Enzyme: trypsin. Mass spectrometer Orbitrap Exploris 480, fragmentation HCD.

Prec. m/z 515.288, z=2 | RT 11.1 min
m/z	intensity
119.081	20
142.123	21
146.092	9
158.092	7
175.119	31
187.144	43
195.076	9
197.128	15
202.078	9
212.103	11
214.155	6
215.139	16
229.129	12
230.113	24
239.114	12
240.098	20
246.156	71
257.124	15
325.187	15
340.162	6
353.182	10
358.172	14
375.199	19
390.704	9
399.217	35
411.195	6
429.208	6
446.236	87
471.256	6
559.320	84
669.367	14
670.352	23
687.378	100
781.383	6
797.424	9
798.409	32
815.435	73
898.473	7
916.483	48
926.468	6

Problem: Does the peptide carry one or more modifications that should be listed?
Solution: No modifications to list.

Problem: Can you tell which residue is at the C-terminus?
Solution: Arginine, R.

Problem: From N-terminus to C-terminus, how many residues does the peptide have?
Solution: Number of residues: 9.

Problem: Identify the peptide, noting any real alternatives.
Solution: ITQQIAEAR (very high, 99%)

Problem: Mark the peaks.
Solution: {"y1-NH3": 158.092, "y1": 175.119, "a2": 187.144, "b2-H2O": 197.128, "int. TQ-H2O": 212.103, "b2": 215.139, "y2-NH3": 229.129, "int. TQ": 230.113, "y2": 246.156, "int. QQ": 257.124, "b3-H2O": 325.187, "y3-NH3": 358.172, "y3": 375.199, "y7-H2O++": 399.217, "y4-NH3": 429.208, "y4": 446.236, "b4": 471.256, "y5": 559.320, "y6-H2O": 669.367, "y6-NH3": 670.352, "y6": 687.378, "y7-H2O": 797.424, "y7-NH3": 798.409, "y7": 815.435, "y8-H2O": 898.473, "y8": 916.483}

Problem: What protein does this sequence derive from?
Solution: Transcription elongation factor GreA (greA, A0A1Z3W8L1, Chryseobacterium indologenes), residues 28 to 36 (not unique: other genes encoding it, 1).

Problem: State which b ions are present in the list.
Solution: b2 and b4.